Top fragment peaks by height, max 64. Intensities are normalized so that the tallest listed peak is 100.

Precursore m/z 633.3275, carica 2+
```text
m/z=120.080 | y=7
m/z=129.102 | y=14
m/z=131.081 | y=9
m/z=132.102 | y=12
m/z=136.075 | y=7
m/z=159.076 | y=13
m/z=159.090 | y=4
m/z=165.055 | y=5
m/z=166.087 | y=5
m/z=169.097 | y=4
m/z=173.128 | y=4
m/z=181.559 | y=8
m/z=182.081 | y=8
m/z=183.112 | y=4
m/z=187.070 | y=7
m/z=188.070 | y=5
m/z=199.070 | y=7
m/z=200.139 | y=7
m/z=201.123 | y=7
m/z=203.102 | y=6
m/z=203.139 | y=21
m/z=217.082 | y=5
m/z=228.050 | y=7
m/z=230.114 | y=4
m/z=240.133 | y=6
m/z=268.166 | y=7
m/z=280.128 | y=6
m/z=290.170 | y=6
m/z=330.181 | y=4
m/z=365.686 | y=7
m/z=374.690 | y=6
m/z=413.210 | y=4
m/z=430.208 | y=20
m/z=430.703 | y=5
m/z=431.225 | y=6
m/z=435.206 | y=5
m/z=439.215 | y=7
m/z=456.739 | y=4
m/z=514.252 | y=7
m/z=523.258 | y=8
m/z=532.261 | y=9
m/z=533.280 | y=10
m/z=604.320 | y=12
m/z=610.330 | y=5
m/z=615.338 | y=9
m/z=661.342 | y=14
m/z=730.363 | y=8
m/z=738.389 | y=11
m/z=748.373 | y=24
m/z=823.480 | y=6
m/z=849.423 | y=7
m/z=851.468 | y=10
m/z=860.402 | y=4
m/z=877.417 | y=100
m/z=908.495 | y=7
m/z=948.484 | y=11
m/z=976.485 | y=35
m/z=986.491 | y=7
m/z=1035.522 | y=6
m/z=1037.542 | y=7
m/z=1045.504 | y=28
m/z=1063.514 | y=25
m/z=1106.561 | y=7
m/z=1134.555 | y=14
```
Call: RFTQAGSEVSAL (very high)
Mods: none
Formula: C54H88N16O19
Calculated mass: 1264.6412 Da
Share of listed intensity explained: 68%
Cleavages seen: 8 of 11
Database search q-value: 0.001
Taxon: Homo sapiens
Neutral mass: 1264.640 Da
Residues whose order the peaks leave open: R1-Q4
Annotation: 877.417 [b8], 976.485 [b9], 1045.504 [b10-H2O], 1063.514 [b10], 748.373 [b7], 203.139 [y2], 430.208 [b8-H2O²⁺], 1134.555 [b11], 661.342 [b6], 159.076 [internal-SA], 604.320 [b5], 132.102 [y1], 948.484 [a9], 533.280 [b4], 131.081 [internal-SA-CO], 532.261 [b10²⁺], 523.258 [b10-H2O²⁺], 730.363 [b7-H2O], 849.423 [a8], 120.080 [immonium F], 199.070 [internal-SE-H2O], 1106.561 [a11], 439.215 [b8²⁺], 365.686 [b7-H2O²⁺], 290.170 [y3], 1035.522 [a10], 374.690 [b7²⁺], 217.082 [internal-SE], 430.703 [b8-NH3²⁺], 230.114 [internal-TQ]

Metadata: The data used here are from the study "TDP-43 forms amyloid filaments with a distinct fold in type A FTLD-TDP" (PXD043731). The analysed material came from Homo sapiens. Protease: chymotrypsin. Run on Orbitrap Eclipse, fragmented with HCD.